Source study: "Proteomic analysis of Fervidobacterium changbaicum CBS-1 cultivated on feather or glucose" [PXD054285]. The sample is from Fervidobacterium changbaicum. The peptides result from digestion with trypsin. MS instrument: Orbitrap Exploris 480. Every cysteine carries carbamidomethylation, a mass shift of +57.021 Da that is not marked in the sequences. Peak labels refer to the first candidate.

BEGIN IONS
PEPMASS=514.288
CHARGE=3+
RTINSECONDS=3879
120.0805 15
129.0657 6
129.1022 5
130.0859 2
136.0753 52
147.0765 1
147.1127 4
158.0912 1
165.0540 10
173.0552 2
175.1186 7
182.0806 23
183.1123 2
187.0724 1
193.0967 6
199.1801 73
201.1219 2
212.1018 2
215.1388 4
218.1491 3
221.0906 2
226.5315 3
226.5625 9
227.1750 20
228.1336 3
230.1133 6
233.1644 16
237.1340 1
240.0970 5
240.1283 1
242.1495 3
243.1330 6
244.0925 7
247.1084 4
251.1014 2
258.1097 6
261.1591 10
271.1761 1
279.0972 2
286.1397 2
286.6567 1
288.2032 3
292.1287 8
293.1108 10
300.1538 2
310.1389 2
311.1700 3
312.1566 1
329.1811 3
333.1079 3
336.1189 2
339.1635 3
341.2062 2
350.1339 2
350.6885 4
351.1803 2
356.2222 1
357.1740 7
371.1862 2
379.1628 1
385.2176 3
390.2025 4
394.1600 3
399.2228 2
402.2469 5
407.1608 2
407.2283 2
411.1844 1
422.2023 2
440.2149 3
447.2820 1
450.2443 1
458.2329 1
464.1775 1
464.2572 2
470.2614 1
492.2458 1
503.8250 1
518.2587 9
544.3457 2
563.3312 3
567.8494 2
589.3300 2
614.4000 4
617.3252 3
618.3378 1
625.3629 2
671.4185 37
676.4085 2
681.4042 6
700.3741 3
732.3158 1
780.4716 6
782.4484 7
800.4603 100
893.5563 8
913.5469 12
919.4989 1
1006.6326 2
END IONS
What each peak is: 147.11 = y(1) +K; 218.15 = y(2) +A; 544.35 = y(5) +NVL; 681.40 = y(6) +H; 341.21 = y(6)(2+); 780.47 = y(7) +V; 893.56 = y(8) +I; 447.28 = y(8)(2+); 1006.63 = y(9) +I; 503.83 = y(9)(2+); 567.85 = y(11)(2+) +GA; 625.36 = y(12)(2+) +D; 129.07 = b(2) +AG; 292.13 = b(3) +Y; 464.18 = b(5) +DG; 129.10 = y(1)-18; 130.09 = y(1)-17; 201.12 = y(2)-17; 136.08 = Y immonium
Interpretation: AGYDGAIIVHNVLAK 0.99
PTMs: none
Molecular formula: C70H113N19O20
Calculated mass: 1539.8409 Da
Bonds covered: 11 of 14
Source protein: Chaperonin GroEL (groL, A0ABX5QTC8)
Residues: 457-471
Species: Fervidobacterium changbaicum
Measured neutral mass: 1539.842 Da
Stretches of unproven order: A1-G2, N11-L13